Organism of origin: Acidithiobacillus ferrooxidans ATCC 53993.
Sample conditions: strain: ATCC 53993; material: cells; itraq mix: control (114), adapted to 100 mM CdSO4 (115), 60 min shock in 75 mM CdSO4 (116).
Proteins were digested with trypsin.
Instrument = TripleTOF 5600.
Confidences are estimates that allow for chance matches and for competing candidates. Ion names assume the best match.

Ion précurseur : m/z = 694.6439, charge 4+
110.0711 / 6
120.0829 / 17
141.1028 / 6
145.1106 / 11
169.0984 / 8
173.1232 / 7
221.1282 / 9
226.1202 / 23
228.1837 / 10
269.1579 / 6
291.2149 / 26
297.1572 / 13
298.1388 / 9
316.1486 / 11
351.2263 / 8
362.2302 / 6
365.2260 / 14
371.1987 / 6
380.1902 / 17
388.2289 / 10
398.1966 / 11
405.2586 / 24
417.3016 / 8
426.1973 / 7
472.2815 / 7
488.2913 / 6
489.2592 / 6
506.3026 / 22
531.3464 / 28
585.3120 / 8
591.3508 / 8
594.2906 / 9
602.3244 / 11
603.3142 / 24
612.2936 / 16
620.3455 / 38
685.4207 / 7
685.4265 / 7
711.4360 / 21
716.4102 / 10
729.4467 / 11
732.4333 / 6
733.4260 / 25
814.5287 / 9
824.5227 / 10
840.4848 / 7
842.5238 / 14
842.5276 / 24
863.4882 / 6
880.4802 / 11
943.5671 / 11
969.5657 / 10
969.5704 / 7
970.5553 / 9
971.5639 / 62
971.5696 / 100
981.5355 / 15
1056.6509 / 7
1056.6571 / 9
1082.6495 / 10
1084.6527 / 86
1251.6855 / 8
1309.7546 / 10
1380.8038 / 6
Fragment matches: 291.2149 y1, 405.2586 y2, 506.3026 y3, 620.3455 y4, 733.4260 y5, 880.4802 y6, 981.5355 y7, 417.3016 b1, 531.3464 b2, 729.4467 b4, 365.2260 b4++, 842.5276 b5, 971.5696 b6, 1084.6527 b7, 591.3508 b8++, 1309.7546 b10, 1380.8038 b11, 388.2289 y2-NH3, 488.2913 y3-H2O, 602.3244 y4-H2O, 603.3142 y4-NH3, 716.4102 y5-NH3, 711.4360 b4-H2O, 824.5227 b5-H2O, 732.4333 b12-H2O++, 814.5287 a5, 1056.6571 a7, 298.1388 int TVD-H2O, 316.1486 int TVD, 120.0829 imm F
Best match: [iTRAQ4plex]-K[iTRAQ4plex]NPTLEIPAGATVDVTFINTNK[iTRAQ4plex]
Confidence: very high
Chemical formula: C116[13C]9H207N30[15N]3O37
Mass error: -2.8 ppm
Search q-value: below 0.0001
Protein's organism: Acidithiobacillus ferrooxidans
Observed mass: 2774.546 Da